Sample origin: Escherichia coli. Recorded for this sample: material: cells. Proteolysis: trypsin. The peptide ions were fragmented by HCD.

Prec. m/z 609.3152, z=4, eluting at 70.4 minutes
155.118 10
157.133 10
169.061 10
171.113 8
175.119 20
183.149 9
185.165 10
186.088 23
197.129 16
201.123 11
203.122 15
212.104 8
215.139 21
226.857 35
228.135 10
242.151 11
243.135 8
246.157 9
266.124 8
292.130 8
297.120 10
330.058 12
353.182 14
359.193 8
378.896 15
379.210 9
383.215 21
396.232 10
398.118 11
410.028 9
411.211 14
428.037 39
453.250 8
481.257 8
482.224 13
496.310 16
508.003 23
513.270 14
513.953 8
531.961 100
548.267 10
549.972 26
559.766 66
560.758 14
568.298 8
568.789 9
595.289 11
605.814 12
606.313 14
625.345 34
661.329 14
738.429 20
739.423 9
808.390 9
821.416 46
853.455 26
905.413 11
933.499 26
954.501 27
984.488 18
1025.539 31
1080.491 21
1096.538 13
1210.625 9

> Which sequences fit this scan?
VMIHQPLGGYQGQATDIEIHAR (very strong, 99%)

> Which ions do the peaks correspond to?
175.12 [y1+], 203.12 [a2+], 228.14 [LGG internal], 246.16 [y2+], 379.21 [IHQ internal], 383.22 [y3+], 481.26 [b4+], 513.27 [y9++], 568.30 [y10-H2O++], 568.79 [y10-NH3++], 605.81 [y11++], 606.31 [y11++ iso1], 625.35 [y5+], 661.33 [y12-NH3++], 738.43 [y6+], 808.39 [y15++], 853.46 [y7+], 933.50 [b9+], 954.50 [y8+], 1025.54 [y9+], 1210.63 [y11+]

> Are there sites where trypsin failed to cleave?
Zero missed sites.